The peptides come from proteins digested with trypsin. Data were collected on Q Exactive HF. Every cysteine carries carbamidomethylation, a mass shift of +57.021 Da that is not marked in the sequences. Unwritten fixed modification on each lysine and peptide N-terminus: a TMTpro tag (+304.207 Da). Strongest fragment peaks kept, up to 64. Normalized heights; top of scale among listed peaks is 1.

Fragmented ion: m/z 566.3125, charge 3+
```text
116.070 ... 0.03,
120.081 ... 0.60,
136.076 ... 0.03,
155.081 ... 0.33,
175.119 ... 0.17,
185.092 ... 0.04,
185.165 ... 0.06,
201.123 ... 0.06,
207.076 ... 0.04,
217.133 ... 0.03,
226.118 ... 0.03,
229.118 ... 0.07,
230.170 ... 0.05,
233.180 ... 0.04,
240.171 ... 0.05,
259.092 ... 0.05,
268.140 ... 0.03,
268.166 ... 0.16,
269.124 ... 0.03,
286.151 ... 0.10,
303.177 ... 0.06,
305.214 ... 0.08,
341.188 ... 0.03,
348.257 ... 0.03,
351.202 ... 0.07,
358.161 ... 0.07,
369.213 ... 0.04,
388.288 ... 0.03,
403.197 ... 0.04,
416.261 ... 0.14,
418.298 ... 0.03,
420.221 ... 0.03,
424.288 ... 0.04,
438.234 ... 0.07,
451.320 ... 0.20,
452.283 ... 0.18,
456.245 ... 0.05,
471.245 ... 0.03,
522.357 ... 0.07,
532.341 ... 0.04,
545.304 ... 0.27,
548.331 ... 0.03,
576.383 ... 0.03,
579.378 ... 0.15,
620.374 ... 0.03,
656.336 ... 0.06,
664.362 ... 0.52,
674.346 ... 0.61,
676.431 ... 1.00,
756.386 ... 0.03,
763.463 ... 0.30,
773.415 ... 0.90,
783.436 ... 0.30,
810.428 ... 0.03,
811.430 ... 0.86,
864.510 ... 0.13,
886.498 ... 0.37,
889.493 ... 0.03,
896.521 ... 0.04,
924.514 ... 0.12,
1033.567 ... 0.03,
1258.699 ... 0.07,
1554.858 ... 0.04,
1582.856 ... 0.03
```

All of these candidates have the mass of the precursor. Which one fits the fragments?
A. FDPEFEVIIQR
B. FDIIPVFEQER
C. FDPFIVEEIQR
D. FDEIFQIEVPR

C = FDPFIVEEIQR.

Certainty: 99%
Labelled peaks: 175.119 = y1 | 303.177 = y2 | 416.261 = y3 | 545.304 = y4 | 674.346 = y5 | 773.415 = y6 | 886.498 = y7 | 1033.567 = y8 | 452.283 = b1 | 664.362 = b3 | 811.430 = b4 | 924.514 = b5 | 286.151 = y2-NH3 | 656.336 = y5-H2O | 756.386 = y6-NH3 | 424.288 = a1 | 783.436 = a4 | 896.521 = a5 | 201.123 = internal-VE-CO | 229.118 = internal-VE | 259.092 = internal-EE | 358.161 = internal-VEE | 471.245 = internal-IVEE | 120.081 = Imm-F | 305.214 = cleaved tag